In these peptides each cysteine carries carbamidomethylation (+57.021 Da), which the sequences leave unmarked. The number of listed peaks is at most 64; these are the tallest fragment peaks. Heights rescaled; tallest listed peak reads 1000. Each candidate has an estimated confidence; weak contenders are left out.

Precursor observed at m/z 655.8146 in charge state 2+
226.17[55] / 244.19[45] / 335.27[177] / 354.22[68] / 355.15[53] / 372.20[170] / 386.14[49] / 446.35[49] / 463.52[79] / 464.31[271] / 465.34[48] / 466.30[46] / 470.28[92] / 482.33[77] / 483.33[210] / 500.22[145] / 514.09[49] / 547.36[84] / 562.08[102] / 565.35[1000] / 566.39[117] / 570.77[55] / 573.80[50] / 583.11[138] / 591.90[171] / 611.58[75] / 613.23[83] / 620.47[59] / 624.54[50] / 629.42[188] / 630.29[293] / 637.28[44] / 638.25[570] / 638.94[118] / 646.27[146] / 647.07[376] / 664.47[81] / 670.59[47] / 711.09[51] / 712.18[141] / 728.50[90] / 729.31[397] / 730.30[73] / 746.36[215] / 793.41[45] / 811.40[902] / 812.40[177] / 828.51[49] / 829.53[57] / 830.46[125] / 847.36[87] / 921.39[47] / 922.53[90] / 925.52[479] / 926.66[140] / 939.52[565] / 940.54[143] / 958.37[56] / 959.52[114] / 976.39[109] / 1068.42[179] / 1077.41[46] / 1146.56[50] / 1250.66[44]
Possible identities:
  AGNEQFVTETSK - 0.99
Modifications: none; Elemental formula: C55H87N15O22; Monoisotopic mass: 1309.6150 Da; Backbone bonds with an ion: 10 of 11; Neutral mass: 1309.615 Da
Explained peaks: 335.27 = y3, 464.31 = y4, 565.35 = y5, 664.47 = y6, 811.40 = y7, 939.52 = y8, 470.28 = y8++, 1068.42 = y9, 591.90 = y10++, 620.47 = y11++, 372.20 = b4, 500.22 = b5, 746.36 = b7, 847.36 = b8, 976.39 = b9, 1077.41 = b10, 446.35 = y4-H2O, 547.36 = y5-H2O, 793.41 = y7-H2O, 922.53 = y8-NH3, 226.17 = b3-NH3, 354.22 = b4-H2O, 482.33 = b5-H2O, 483.33 = b5-NH3, 630.29 = b6-NH3, 729.31 = b7-NH3, 829.53 = b8-H2O, 830.46 = b8-NH3, 958.37 = b9-H2O, 959.52 = b9-NH3, 1146.56 = b11-H2O, 647.07 = precursor-H2O++, 465.34 = y4 isotope, 566.39 = y5 isotope, 730.30 = b7-NH3 isotope, 812.40 = y7 isotope, 940.54 = y8 isotope

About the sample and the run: The sample was prepared from Oryza sativa. Sample details: material: undifferentiated cultured cells; extract: tryptic digest. Proteins were subjected to digestion with trypsin. Instrument for these spectra: LTQ Orbitrap. MS2 resolution: low (0.5 m/z tolerance).